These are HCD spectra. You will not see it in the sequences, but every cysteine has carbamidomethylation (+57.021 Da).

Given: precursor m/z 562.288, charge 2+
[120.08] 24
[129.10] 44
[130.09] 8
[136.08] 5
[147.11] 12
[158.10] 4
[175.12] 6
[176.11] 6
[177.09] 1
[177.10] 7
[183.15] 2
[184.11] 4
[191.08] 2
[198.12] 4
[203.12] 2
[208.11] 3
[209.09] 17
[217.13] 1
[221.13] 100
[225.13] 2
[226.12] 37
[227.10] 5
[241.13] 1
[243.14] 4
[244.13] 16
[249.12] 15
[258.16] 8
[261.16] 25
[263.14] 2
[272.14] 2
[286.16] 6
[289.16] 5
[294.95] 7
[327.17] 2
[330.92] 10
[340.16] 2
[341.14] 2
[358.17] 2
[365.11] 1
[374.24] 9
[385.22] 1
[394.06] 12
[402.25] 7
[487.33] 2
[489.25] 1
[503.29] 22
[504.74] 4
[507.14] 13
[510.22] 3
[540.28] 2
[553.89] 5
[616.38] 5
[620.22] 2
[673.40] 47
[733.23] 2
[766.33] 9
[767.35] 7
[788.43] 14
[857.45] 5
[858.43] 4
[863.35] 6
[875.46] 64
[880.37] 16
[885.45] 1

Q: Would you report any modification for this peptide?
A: No.

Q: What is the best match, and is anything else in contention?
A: TFSDGLTLNR
Probability correct: 99%

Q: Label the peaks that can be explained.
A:
F immonium 120.08
y1 175.12
a2 221.13
b2 249.12
y2-NH3 272.14
y2 289.16
y3-NH3 385.22
y3 402.25
y4 503.29
y5 616.38
y6 673.40
y7 788.43
y8-H2O 857.45
y8-NH3 858.43
y8 875.46

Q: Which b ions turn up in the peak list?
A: b2.

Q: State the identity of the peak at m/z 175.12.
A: The peak at m/z 175.12 is the ion y1, which here means the last residue (R), charge 1+.

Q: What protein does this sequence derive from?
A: Retinoic acid receptor beta (RARB, P10826), residues 285 to 294; the same sequence is also encoded elsewhere (other genes: 2).